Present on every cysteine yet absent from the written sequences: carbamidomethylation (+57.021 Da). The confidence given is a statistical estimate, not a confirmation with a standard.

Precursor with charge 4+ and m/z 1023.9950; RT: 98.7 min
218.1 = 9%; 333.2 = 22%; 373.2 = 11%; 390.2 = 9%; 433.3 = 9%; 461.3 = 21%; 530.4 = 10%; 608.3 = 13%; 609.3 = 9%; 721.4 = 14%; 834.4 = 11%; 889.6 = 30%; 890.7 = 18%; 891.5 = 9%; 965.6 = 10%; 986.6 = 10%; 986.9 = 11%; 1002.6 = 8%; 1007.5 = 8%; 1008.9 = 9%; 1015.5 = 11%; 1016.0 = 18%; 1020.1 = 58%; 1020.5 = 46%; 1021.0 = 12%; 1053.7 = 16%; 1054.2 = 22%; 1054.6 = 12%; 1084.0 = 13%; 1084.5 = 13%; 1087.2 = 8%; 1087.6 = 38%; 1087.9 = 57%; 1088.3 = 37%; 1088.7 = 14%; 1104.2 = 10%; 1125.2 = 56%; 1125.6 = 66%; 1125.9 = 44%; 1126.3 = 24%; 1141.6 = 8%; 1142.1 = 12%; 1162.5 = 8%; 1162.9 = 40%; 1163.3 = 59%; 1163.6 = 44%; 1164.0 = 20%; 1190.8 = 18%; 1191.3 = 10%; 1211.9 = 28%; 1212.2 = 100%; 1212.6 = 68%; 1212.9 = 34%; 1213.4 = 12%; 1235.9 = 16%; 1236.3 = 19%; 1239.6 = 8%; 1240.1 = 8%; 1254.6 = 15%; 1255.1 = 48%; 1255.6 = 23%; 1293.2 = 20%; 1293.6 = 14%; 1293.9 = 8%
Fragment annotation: y7 889.6; y8 +L 1002.6; y9^2 +G 530.4; y18^2 1084.0; y25^3 986.6; y27^3 +TT 1053.7; y28^3 +T 1087.6; y29^3 +L 1125.2; y30^3 +L 1162.9; y31^3 +F 1211.9; b2 +CG 218.1; b3 +D 333.2; b4 +G 390.2; b5 +A 461.3; b6 +F 608.3; b7 +L 721.4; b8 +L 834.4; a5 433.3; y7 M+1 890.7
Top candidate: CGDGAFLLTTTPRPVIVEPMEQFDDEDGLPEKLM[Oxidation]QK
Confidence in the match: probable
PTMs: oxidation on M34
Chemical formula: C178H282N44O60S3
Calculated mass: 4091.9530 Da
Precursor error: -0.5 ppm
Matched intensity: 26%
Bond coverage: 13 of 35
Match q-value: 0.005
Protein's organism: Homo sapiens
Order not shown by the fragments: C1-G2, P12-E18, P19-D27, P30-K36

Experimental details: The sample material stems from Homo sapiens. The peptides result from digestion with trypsin. Instrument used: Orbitrap Fusion Lumos. Fragmentation used: HCD. Fragment masses are of low resolution, good to about 0.5 m/z.